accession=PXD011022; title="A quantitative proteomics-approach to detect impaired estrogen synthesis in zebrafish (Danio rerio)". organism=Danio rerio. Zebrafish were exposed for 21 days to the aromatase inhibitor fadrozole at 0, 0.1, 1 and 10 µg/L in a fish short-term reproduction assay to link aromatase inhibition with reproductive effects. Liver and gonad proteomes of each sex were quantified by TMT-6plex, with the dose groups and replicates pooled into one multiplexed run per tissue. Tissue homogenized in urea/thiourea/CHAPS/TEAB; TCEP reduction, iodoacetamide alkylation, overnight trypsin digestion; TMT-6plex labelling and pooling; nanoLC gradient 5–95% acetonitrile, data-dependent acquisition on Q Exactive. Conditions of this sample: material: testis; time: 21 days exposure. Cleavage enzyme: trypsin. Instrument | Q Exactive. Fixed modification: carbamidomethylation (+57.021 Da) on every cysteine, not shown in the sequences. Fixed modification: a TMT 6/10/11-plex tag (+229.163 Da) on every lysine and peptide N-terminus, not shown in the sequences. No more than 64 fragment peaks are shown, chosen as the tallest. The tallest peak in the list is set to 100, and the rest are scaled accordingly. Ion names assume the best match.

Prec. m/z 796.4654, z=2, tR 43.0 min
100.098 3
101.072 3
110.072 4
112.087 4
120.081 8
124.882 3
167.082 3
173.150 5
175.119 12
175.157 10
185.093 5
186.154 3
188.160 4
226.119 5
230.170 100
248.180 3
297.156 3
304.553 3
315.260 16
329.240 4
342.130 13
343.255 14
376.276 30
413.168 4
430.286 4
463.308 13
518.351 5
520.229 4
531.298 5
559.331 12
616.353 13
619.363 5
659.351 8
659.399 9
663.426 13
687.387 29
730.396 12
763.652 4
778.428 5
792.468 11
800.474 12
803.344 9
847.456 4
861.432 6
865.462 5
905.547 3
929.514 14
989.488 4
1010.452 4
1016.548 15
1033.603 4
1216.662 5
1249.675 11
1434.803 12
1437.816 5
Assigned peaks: 230.170: intact tag, 376.276: y1, 687.387: b5, 315.260: a1, 1016.548: b8, 343.255: b1, 929.514: b7, 663.426: y4, 463.308: y2, 616.353: b4, 800.474: b6, 559.331: b3, 792.468: y5, 1249.675: y10, 1216.662: b10, 430.286: b2, 1033.603: y8, 905.547: y6
Sequence: LSEGAIESLSK (0.99)
Molecular formula: C64[13C]8H124N14[15N]2O23; Share of listed intensity explained: 61%; Backbone bonds with an ion: 10 of 10; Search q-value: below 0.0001; Protein: Replication protein A 70 kDa DNA-binding subunit (rpa1, Q6NY74); Species: Danio rerio; Stretches of unproven order: none